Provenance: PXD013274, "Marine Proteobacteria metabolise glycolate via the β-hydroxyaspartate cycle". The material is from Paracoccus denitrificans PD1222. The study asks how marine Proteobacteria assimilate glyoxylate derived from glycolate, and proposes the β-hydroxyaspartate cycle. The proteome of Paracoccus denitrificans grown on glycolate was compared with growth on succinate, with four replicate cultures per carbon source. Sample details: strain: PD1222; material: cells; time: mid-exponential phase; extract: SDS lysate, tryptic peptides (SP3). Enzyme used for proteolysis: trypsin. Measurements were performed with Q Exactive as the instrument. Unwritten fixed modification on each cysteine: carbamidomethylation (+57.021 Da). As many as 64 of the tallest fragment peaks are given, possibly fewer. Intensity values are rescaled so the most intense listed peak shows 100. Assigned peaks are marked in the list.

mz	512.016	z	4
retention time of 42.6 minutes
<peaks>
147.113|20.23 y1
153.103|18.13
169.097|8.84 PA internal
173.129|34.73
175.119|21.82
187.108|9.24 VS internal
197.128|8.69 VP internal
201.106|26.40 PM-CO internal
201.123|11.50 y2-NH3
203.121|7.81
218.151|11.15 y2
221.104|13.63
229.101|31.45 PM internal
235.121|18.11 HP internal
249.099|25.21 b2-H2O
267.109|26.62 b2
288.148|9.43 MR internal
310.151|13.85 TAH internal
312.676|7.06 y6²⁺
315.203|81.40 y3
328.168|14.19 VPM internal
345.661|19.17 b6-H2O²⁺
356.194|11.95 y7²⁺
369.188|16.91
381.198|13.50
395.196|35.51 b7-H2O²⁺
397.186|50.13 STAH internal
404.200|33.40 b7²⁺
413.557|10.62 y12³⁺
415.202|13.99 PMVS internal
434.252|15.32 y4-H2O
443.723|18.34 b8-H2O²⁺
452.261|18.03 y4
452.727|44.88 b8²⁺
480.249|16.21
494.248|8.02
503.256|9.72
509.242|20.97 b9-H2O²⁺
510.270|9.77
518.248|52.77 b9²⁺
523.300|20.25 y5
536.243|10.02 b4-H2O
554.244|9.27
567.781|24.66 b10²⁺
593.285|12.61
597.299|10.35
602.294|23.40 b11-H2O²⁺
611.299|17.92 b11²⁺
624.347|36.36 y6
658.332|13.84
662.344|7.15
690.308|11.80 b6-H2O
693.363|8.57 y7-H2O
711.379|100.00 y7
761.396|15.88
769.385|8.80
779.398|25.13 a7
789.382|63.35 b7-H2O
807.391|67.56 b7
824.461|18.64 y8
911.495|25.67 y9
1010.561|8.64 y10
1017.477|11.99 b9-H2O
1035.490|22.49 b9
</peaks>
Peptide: EHMRPGVPMVSLSTAHPAK [0.99]
Elemental formula: C88H145N27O25S2
Calculated monoisotopic mass: 2044.0346 Da
Intensity explained: 82%
Bonds covered: 13 of 18
Order not shown by the fragments: E1-H2, M3-V7